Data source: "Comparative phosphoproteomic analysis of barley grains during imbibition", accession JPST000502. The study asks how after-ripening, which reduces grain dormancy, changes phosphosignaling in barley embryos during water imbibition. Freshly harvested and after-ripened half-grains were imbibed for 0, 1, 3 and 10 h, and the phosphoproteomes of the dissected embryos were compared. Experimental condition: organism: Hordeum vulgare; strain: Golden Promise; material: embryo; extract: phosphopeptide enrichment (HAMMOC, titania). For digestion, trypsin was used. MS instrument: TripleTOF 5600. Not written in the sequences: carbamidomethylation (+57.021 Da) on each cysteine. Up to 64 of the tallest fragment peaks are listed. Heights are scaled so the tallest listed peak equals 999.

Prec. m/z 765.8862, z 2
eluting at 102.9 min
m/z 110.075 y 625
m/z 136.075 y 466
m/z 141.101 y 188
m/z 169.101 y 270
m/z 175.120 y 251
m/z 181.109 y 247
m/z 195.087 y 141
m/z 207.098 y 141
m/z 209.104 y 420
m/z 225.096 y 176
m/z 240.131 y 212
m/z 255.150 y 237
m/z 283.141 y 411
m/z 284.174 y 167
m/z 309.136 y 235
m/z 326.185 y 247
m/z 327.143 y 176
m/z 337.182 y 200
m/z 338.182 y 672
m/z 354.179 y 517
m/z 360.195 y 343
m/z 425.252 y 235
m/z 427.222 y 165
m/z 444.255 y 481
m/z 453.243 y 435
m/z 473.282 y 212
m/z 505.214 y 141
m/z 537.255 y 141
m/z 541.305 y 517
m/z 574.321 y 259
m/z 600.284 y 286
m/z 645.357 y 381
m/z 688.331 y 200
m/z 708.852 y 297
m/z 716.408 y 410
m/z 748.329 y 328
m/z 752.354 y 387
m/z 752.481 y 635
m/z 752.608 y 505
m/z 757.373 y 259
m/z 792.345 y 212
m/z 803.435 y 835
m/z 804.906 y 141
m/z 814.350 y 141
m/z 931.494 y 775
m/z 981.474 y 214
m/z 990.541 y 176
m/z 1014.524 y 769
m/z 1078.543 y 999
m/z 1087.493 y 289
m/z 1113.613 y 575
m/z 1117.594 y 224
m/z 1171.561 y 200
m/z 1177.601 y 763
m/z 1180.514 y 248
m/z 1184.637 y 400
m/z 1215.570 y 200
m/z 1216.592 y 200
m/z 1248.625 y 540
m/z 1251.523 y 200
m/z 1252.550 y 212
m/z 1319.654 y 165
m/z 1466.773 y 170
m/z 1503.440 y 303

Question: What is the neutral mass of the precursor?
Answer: 1529.758 Da, calculated as (m/z − 1.00728) × 2.

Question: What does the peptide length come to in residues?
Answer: Residue count: 16.

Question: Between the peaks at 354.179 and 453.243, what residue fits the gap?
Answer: A residue mass of 99.068, that of valine (V), matches the observed gap of 99.064.

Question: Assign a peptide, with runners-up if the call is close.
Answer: GGPAAVM[Oxidation]QSAATLNAR
Confidence: confident, 99%

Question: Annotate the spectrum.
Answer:
175.120: y1
283.141: b4
354.179: b5
360.195: y3
425.252: a6
453.243: b6
473.282: y4
574.321: y5
600.284: b7
645.357: y6
716.408: y7
757.373: parent-NH3 2+
803.435: y8
931.494: y9
1014.524: y10-CH4SO
1078.543: y10
1171.561: b13
1177.601: y11
1184.637: y12-CH4SO
1248.625: y12
1319.654: y13